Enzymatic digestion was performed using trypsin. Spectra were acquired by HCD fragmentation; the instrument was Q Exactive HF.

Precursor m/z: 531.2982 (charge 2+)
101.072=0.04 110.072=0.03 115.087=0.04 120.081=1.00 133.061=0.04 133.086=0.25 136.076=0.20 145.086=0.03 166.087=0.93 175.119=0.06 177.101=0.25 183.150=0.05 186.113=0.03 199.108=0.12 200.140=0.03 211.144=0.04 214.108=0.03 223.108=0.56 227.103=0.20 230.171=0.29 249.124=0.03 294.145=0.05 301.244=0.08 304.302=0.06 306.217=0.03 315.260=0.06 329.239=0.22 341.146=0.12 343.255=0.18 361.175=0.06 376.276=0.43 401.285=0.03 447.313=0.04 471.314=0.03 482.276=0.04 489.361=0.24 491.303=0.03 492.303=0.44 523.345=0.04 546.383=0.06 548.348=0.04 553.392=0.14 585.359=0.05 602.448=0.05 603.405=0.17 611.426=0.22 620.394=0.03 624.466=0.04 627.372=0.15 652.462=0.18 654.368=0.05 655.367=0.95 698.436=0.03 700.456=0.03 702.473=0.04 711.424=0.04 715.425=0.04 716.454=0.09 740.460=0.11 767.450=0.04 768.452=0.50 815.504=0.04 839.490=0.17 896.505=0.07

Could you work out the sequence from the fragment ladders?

Precursor: m/z 531.2982; charge: 2+; neutral mass: 1060.582 Da.

From a start of water plus a proton (19.018), the y ions read from the C-terminal end:
y1 166.087: +147.069 = F
y2 223.108: +57.021 = G
y3 294.145: +71.037 = A
Last y -> MH+ (whole peptide): 767.44 = residues not identified by this step

From the N-terminus, the b series, with one proton (1.007) as its origin:
b1 329.239: +328.232 = V with the terminal +229.16
b2 492.303: +163.064 = Y
b3 655.367: +163.064 = Y
b4 768.452: +113.085 = L/I
b5 839.490: +71.038 = A
b6 896.505: +57.015 = G
Last b ion to whole peptide (MH+, less water): 147.07 = F

The peptide in the match is (+229.16)-VYYIAGF, at 1060.580 Da by calculation. The masses do not tell L from I, so that choice is not read from the ladders.

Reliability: 0.98
Fragment assignments: 120.081 (immonium F); 136.076 (immonium Y); 166.087 (y1+); 223.108 (y2+); 230.171 (intact tag); 294.145 (y3+); 301.244 (a1+); 329.239 (b1+); 492.303 (b2+); 627.372 (a3+); 655.367 (b3+); 740.460 (a4+); 768.452 (b4+); 839.490 (b5+); 896.505 (b6+)